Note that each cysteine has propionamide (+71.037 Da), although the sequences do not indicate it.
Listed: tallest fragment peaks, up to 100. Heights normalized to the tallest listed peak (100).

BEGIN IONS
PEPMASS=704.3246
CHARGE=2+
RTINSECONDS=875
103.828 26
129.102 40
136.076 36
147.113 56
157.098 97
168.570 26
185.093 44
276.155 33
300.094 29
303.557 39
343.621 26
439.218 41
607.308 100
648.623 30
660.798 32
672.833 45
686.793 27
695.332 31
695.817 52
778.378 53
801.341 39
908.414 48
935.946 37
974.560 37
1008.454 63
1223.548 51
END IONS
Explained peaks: y1 147.113, y2 276.155, y3 439.218, y5 607.308, y7 778.378, y9 1008.454, y11 1223.548, y12++ 660.798, b2 185.093, b8 801.341, y1-H2O 129.102, a2 157.098, precursor-NH3++ 695.817, imm Y 136.076
Sequence: SPTNTEGNPAYEK
Chance of being right: 0.99
Close rivals: none close
PTMs: none | Error: +2.3 ppm | Intensity explained: 65% | Cleavages seen: 8 of 12 | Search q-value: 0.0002 | Protein: Acyl-coenzyme A oxidase (ACOX2, A0AAA9TCA5) | Neutral mass: 1406.635 Da | Order not shown by the fragments: T3-N4, T5-E6, G7-N8, P9-A10

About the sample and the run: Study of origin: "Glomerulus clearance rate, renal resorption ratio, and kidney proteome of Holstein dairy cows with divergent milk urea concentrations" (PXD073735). Origin (species): Bos taurus. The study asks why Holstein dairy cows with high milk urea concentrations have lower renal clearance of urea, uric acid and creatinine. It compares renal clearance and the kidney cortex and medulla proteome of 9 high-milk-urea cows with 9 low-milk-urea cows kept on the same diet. The sample: strain: German Holstein; material: kidney cortex and medulla; medium: total mixed ration, 15% crude protein. Enzyme used for proteolysis: trypsin. The experiment used Q Exactive HF as its mass spectrometer.